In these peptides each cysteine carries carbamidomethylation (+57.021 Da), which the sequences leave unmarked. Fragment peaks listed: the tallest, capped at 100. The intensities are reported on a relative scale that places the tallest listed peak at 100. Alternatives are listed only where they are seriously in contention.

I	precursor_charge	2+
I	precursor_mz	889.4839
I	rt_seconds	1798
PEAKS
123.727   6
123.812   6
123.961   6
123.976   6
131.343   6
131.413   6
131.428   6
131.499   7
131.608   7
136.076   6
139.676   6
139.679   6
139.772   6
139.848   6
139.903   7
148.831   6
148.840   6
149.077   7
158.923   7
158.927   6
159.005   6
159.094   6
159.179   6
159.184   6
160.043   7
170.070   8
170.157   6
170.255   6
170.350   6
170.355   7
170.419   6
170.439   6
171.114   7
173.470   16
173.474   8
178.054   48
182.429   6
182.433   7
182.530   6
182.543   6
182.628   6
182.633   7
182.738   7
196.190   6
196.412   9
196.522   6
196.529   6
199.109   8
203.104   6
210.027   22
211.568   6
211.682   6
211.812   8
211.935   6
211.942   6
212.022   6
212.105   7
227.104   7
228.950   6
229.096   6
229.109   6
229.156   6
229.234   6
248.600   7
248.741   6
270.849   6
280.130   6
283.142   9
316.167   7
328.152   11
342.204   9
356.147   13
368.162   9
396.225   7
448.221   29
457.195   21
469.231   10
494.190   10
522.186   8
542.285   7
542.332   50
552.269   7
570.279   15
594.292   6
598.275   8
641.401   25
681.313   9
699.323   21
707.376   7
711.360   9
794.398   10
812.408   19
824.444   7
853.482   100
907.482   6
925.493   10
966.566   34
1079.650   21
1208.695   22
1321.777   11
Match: TPEELELLPDVPNAIK, probability 99%
Calculated mass: 1776.9509 Da
Matched intensity: 46%
Bond coverage: 9 of 15
From protein: Putative mannose-1-phosphate guanylyltransferase (KsCSTR_34960, Q1Q6W7)
Position in protein: 266-281
Taxon: Kuenenia stuttgartiensis
Precursor neutral mass: 1776.953 Da
Matched peaks: 171.114 [a(2)], 199.109 [b(2)], 283.142 [internal PNA], 328.152 [b(3)], 356.147 [internal PEE], 396.225 [internal PNAI], 457.195 [b(4)], 469.231 [internal PEEL], 542.285 [a(5)], 542.332 [y(5)], 552.269 [b(5)-H2O], 570.279 [b(5)], 594.292 [internal PDVPNA], 598.275 [internal PEELE], 641.401 [y(6)], 681.313 [b(6)-H2O], 699.323 [b(6)], 711.360 [internal PEELEL], 794.398 [b(7)-H2O], 812.408 [b(7)], 853.482 [y(8)], 907.482 [b(8)-H2O], 925.493 [b(8)], 966.566 [y(9)], 1079.650 [y(10)], 1208.695 [y(11)], 1321.777 [y(12)]

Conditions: Sample: Candidatus Kuenenia stuttgartensis. Sample details: run type: fraction series; strain: CSTR1; material: cell extract; extract: size exclusion fraction F17 (0.5 mL); fraction: F17. Digestion protease: trypsin. MS/MS on Orbitrap Fusion, fragmentation by HCD.